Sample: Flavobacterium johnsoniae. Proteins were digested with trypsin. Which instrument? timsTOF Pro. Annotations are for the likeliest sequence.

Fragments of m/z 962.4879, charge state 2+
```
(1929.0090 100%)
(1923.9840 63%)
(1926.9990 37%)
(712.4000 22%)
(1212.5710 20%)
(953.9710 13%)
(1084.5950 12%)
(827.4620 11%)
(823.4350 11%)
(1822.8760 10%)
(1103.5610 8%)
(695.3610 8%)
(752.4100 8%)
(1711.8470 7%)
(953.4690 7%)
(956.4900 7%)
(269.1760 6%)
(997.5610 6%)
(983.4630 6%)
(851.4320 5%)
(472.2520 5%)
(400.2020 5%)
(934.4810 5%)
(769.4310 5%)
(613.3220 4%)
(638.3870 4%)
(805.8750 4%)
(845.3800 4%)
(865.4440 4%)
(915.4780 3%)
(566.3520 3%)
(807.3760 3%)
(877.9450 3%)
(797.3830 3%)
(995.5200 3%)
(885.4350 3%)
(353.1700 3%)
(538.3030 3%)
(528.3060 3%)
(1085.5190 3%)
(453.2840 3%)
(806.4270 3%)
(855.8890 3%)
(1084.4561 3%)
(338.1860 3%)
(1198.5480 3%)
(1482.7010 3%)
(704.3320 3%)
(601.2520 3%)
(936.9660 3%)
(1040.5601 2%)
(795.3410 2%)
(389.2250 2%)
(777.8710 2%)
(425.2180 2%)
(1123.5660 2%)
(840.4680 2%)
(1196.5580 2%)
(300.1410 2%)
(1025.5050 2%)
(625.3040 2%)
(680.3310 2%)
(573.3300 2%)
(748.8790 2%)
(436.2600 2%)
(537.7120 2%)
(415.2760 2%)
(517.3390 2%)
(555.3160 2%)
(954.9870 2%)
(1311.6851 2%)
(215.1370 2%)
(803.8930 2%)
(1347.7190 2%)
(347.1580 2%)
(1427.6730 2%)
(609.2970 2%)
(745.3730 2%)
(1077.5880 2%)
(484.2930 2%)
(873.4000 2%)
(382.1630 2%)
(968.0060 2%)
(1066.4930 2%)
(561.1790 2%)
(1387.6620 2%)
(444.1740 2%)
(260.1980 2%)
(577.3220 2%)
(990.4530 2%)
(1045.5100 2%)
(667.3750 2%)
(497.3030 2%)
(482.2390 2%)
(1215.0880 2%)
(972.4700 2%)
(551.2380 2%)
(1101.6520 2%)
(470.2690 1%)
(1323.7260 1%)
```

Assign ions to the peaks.
y(2) 338.1860, y(3) 425.2180, y(4) 538.3030, y(7) 823.4350, y(8) 983.4630, y(11) 1212.5710, y(14) 1482.7010, y(16)^2+ 805.8750, y(18) 1822.8760, b(2) 215.1370, b(7) 613.3220, b(8) 712.4000, b(9) 769.4310, b(10) 840.4680, y(9)-H2O 1066.4930, y(13)-H2O^2+ 704.3320, y(16)-NH3^2+ 797.3830, b(8)-NH3 695.3610, precursor-H2O^2+ 953.4690, precursor-NH3^2+ 953.9710

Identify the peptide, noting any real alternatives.
- TIVGAGNVGATC[+57.0215]ADVISYR | 0.99

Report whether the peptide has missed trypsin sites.
Count: 0.

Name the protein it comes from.
Malate dehydrogenase (mdh, A5FHP3), residues 4 to 22.